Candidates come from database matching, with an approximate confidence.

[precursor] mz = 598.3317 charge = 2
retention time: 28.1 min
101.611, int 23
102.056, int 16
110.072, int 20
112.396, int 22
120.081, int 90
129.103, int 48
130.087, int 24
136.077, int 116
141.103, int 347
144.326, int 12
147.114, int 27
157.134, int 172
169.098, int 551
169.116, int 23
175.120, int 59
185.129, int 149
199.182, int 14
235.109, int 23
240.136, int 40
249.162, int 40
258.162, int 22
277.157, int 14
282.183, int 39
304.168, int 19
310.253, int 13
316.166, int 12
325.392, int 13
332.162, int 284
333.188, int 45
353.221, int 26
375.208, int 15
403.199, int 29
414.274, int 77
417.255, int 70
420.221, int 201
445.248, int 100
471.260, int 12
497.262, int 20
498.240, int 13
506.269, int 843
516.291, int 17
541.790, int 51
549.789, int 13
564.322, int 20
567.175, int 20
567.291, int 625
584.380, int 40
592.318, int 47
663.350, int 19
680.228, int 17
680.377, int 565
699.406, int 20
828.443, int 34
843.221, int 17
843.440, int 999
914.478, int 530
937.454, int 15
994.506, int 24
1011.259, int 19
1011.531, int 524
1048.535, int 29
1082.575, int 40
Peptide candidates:
* IAPAYLFSGTR (0.99)
Mods: none
Chemical formula: C56H86N14O15
Theoretical neutral mass: 1194.6397 Da
Share of listed intensity explained: 90%
Cleavages seen: 9 of 10
Observed mass: 1194.649 Da
Order taken from the database: G9-T10
Annotated peaks:
120.081 → immonium F
136.077 → immonium Y
141.103 → int(AP-CO)
157.134 → a2
169.098 → int(AP)
175.120 → y1
185.129 → b2
235.109 → int(AY)
240.136 → int(APA)
249.162 → int(YL-CO)
277.157 → int(YL)
282.183 → b3
316.166 → y3-NH3
332.162 → int(PAY)
333.188 → y3
353.221 → b4
403.199 → y4-NH3
420.221 → y4
445.248 → int(PAYL)
497.262 → y9-H2O++
506.269 → y9++
541.790 → y10++
567.291 → y5
592.318 → int(PAYLF)
663.350 → y6-NH3
680.377 → y6
843.440 → y7
914.478 → y8
994.506 → y9-NH3
1011.531 → y9
1082.575 → y10

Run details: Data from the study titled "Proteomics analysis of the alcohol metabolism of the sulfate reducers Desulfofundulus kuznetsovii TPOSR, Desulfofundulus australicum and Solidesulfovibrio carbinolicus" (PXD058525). Conditions of this sample: material: cells; genotype: wild type; treatment: electron donor: ethanol; dose: 20 mM; medium: sulfate basal medium with cobalt and vitamin B12; time: mid-exponential phase. The proteins had been digested by trypsin. The instrument in this experiment was Orbitrap Exploris 480; ions were fragmented by HCD.